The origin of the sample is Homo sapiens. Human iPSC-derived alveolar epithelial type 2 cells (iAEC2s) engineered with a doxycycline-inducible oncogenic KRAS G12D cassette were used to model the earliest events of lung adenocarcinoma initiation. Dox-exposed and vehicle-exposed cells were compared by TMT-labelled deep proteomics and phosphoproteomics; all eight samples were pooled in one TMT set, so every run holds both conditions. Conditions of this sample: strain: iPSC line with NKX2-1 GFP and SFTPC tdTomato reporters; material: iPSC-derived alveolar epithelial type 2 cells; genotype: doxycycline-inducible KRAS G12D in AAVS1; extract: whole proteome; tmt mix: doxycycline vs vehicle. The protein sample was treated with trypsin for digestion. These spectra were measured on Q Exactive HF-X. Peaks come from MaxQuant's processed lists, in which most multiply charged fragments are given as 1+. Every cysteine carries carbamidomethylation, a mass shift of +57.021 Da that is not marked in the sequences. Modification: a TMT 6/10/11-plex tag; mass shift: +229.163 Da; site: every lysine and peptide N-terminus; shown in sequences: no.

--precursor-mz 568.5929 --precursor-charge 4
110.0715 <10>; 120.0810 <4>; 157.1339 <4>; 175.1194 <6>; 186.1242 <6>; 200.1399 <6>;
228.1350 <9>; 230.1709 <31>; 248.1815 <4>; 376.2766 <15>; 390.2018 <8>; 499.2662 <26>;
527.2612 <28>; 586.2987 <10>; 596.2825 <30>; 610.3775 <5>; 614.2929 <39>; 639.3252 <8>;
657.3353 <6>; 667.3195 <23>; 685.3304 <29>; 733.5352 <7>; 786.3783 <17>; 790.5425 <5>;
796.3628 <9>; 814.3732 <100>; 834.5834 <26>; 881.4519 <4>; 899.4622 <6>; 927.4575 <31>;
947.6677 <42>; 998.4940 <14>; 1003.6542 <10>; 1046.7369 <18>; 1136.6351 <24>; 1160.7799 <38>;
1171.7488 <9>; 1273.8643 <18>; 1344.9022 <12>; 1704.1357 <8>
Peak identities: y(1) at 376.2766; y(2) at 733.5352; y(3) at 834.5834; y(4) at 947.6677; y(5) at 1046.7369; y(6) at 1160.7799; y(7) at 1273.8643; y(8) at 1344.9022; b(1) at 390.2018; b(2) at 527.2612; b(3) at 614.2929; b(4) at 685.3304; b(5) at 814.3732; b(6) at 927.4575; b(7) at 998.4940; b(3)-H2O at 596.2825; b(4)-H2O at 667.3195; b(5)-H2O at 796.3628; a(2) at 499.2662; a(3) at 586.2987; a(4) at 657.3353; a(5) at 786.3783; a(6) at 899.4622; internal LN-CO at 200.1399; internal LN at 228.1350; imm H at 110.0715; tag ion at 230.1709
Peptide matches:
  CHSAELALNVITKK | almost certain, 99%
Calculated monoisotopic mass: 2270.3389 Da
Error: +1.6 ppm
Bonds covered: 13 of 13
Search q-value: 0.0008
Protein match: Cyclin-H (CCNH, P51946)
Position in protein: 280-293
Taxon: Homo sapiens
Precursor neutral mass: 2270.342 Da
Residues the ladder does not order: none